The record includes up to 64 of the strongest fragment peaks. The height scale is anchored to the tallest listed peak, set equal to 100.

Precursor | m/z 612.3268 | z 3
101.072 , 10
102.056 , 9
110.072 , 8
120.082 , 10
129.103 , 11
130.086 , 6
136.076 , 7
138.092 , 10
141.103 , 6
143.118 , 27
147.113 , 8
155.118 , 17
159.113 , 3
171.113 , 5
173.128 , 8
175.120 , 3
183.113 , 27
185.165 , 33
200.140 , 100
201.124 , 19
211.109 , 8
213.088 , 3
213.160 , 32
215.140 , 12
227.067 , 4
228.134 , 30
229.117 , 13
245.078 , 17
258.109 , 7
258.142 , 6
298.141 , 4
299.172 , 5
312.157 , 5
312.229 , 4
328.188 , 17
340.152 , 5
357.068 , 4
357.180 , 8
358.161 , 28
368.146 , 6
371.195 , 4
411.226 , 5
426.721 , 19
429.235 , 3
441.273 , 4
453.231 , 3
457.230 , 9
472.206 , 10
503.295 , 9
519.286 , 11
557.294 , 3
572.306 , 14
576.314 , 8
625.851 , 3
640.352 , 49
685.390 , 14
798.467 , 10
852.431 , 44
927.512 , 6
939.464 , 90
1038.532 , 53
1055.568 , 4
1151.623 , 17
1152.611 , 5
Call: NLEDIVIVSPDHGGVTR(me) (low)
Measured neutral mass: 1833.959 Da
Peak annotations:
102.056  E immonium
110.072  H immonium
173.128  int VT-CO
183.113  int VT-H2O
185.165  int IV-CO
200.140  a_2
201.124  int VT
211.109  b_2-NH3
213.088  int PD
213.160  int IV
227.067  int ED-H2O
228.134  b_2
229.117  int DI
245.078  int ED
312.229  int VIV
328.188  int DIV
340.152  b_3-NH3
357.180  b_3
358.161  int LED
426.721  y_8 2+
441.273  int DIVI
457.230  int EDIV
472.206  b_4
503.295  y_5
576.314  y_11 2+
625.851  y_12 2+
640.352  y_6
852.431  y_8
939.464  y_9
1038.532  y_10
1151.623  y_11

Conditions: Taxon: Bacillus subtilis subsp. subtilis str. 168. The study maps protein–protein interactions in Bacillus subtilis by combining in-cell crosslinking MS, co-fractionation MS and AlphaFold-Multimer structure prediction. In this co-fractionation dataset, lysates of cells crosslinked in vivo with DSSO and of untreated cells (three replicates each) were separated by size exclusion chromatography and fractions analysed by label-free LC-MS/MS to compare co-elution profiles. Recorded for this sample: strain: 168. Digestion: trypsin. Data were collected on Q Exactive.